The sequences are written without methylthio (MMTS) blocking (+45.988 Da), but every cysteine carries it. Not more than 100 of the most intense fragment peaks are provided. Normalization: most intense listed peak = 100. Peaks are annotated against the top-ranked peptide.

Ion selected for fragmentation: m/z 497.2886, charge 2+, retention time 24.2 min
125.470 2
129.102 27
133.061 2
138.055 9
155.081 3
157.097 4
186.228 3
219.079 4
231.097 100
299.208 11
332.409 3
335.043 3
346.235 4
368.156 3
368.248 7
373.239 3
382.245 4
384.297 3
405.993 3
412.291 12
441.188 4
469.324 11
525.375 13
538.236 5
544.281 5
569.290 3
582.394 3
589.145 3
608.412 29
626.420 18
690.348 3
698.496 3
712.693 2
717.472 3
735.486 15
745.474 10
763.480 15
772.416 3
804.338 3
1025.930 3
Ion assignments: none made
Plausible peptides: unassigned

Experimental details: The sample was prepared from Marchantia polymorpha. Peptides were produced with trypsin as the protease. Instrument: Orbitrap Exploris 480, HCD.